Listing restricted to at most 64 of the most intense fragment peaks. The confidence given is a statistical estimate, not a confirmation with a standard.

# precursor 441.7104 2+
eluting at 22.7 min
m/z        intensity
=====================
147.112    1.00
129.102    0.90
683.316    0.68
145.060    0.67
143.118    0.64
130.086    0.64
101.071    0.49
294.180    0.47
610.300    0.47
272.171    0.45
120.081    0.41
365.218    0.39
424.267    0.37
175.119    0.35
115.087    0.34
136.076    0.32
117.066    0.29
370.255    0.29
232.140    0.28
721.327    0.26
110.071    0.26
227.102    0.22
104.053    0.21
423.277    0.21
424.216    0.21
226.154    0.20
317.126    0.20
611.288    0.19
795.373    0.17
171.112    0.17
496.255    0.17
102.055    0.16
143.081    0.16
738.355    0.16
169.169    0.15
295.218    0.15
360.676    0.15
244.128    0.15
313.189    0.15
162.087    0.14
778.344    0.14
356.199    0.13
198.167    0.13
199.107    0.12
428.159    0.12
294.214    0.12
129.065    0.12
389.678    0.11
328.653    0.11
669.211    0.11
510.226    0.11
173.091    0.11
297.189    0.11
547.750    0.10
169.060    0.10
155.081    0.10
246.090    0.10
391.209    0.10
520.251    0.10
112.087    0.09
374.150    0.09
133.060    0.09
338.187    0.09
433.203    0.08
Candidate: SGQNMAFK
Confidence in the match: 99%
Theoretical neutral mass: 881.4065 Da
Cleavages seen: 7 of 7
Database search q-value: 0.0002
Source protein: Small ribosomal subunit protein uS7c (rps7, P06360)
Observed mass: 881.406 Da
Stretches of unproven order: none
Fragment matches:
| m/z | ion |
|---|---|
| 101.071 | immonium Q |
| 104.053 | immonium M |
| 117.066 | a2+ |
| 120.081 | immonium F |
| 129.102 | y1-H2O+ |
| 130.086 | y1-NH3+ |
| 145.060 | b2+ |
| 147.112 | y1+ |
| 294.180 | y2+ |
| 317.126 | internal NMA |
| 365.218 | y3+ |
| 374.150 | internal QNM |
| 389.678 | y7-NH3++ |
| 433.203 | prec-NH3++ |
| 496.255 | y4+ |
| 610.300 | y5+ |
| 721.327 | y6-NH3+ |
| 738.355 | y6+ |
| 778.344 | y7-NH3+ |
| 795.373 | y7+ |

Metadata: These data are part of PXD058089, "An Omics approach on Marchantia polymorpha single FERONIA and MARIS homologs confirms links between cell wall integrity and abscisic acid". Sample source (organism): Marchantia polymorpha. Recorded for this sample: run type: fraction series; material: thallus with rhizoids; pooled conditions: Tak-1, Tak-2, Mpfer-1, Mpmri-1; extract: strong cation exchange fractionation; fraction: SCX fraction 7. Protease for the digest: trypsin. The peptide ions were fragmented by HCD; the mass spectrometer was Q Exactive Plus.